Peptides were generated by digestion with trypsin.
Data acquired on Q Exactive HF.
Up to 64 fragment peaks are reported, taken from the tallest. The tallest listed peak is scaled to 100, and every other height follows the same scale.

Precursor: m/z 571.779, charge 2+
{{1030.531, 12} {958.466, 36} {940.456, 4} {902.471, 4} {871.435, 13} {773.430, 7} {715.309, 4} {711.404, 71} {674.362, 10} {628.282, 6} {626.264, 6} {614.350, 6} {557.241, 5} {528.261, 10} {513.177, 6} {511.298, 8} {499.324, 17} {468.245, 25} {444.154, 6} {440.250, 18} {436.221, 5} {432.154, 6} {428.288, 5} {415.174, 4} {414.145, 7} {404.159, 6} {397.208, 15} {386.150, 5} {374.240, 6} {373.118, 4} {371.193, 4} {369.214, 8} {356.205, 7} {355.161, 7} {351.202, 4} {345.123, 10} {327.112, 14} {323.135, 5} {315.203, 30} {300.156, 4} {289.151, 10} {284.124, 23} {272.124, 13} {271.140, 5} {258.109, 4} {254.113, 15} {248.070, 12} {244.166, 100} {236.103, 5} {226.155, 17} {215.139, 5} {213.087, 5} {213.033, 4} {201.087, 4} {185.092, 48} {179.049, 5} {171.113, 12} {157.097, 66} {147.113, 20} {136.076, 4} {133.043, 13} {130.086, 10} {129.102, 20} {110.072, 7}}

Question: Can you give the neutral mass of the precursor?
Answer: M = (m/z − 1.00728) × 2 = 1141.543 Da.

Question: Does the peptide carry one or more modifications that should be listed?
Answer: Yes, it has carbamidomethylation on C4.

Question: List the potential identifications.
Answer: SPSC(+57.02)PDALAPK, near certain, 99%

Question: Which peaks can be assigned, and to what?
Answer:
147.113 y1
244.166 y2
315.203 y3
428.288 y4
499.324 y5
614.350 y6
711.404 y7
356.205 y7^2
871.435 y8
436.221 y8^2
958.466 y9
528.261 y10^2
185.092 b2
272.124 b3
432.154 b4
129.102 y1-H2O
130.086 y1-NH3
226.155 y2-H2O
940.456 y9-H2O
254.113 b3-H2O
414.145 b4-H2O
157.097 a2
404.159 a4
213.087 PD internal
248.070 SC(+57.02) internal
284.124 PDA internal
300.156 DAL internal
327.112 PSC(+57.02)-H2O internal
345.123 PSC(+57.02) internal
371.193 DALA internal
373.118 C(+57.02)PD internal
397.208 PDAL internal
444.154 C(+57.02)PDA internal
468.245 PDALA internal
133.043 imm. C(cam)